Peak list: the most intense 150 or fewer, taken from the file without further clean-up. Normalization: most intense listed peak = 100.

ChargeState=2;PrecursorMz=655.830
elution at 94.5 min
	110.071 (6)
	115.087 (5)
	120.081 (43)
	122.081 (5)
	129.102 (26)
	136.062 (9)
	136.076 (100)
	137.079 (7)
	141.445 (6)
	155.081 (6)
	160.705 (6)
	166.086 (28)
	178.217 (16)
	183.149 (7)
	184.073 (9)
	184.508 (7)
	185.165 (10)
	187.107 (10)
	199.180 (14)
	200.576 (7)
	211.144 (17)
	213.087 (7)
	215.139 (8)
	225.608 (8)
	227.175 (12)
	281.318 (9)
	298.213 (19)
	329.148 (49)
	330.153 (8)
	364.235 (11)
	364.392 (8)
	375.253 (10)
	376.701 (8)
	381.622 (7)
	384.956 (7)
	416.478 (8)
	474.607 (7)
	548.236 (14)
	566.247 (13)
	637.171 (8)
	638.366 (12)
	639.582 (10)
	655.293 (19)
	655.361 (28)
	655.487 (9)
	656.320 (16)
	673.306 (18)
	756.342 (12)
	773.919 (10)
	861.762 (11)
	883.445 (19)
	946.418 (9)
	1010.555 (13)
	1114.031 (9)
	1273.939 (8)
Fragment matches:
| m/z | ion |
|---|---|
| 166.086 | y1 +F |
| 329.148 | y2 +Y |
| 638.366 | y5 +PLV |
| 227.175 | b2 +LL |
| 673.306 | b6 |
| 883.445 | b8 +PL |
| 199.180 | a2 |
| 183.149 | int(PL-CO) |
| 211.144 | int(PL) |
| 120.081 | imm F |
| 136.076 | imm Y |
| 137.079 | imm Y M+1 |
| 330.153 | y2 M+1 |
Best hit: LLDSDEPLVYF
Posterior probability: 99%
Other possibilities: none
Modifications: none | Formula: C62H91N11O20 | Share of listed intensity explained: 43% | Bond coverage: 5 of 10 | Source protein: Long-chain-fatty-acid--CoA ligase 1 (ACSL1, P33121) | Protein positions: 75-85

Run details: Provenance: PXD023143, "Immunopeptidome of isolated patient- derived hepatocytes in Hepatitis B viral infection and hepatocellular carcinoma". Taxon: Homo sapiens. The sample: extract: HLA-I bound peptides (immunoprecipitation). The peptides went into the measurement without being digested by a protease. The instrument was Orbitrap Fusion Lumos, and the fragmentation method was HCD.